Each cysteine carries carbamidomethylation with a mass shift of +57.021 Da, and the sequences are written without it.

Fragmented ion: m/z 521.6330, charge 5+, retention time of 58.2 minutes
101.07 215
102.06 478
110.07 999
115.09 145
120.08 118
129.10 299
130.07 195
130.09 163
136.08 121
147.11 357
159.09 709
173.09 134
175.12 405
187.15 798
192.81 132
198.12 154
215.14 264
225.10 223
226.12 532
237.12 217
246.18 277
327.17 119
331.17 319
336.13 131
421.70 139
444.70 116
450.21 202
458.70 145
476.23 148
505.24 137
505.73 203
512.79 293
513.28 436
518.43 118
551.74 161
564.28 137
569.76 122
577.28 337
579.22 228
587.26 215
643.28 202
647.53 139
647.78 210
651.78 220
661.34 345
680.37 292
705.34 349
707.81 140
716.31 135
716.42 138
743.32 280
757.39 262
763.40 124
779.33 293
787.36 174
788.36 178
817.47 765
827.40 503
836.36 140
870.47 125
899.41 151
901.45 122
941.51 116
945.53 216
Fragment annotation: y1 = 175.12, y3 = 476.23, y4 = 577.28, y5 = 705.34, y6++ = 421.70, y7 = 899.41, y7++ = 450.21, y10++ = 643.28, y11++ = 707.81, y12++ = 743.32, y13++ = 836.36, y8-H2O++ = 505.24, y8-NH3++ = 505.73, y9-H2O++ = 569.76, b3-NH3 = 336.13, b6-NH3 = 579.22, b8-NH3 = 779.33, b9-NH3++ = 458.70, b10-NH3++ = 551.74, b11-NH3++ = 587.26, b12-NH3++ = 651.78, b13-NH3++ = 716.31, a1 = 101.07, immonium E = 102.06, immonium H = 110.07, immonium W = 159.09
Best candidate: QSHGEGLSHWAEEEQGHQTWDR 0.90
Elemental formula: C110H154N36O39
Share of listed intensity explained: 42%
Observed mass: 2603.129 Da
Order not shown by the fragments: Q1-H9, E13-Q15, W20-D21

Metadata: The sample analysed here came from Homo sapiens. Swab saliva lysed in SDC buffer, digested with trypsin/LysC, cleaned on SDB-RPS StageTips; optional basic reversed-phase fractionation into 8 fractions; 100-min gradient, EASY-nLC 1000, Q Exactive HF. Cleavage enzyme: trypsin. The technique used to fragment the peptides was HCD.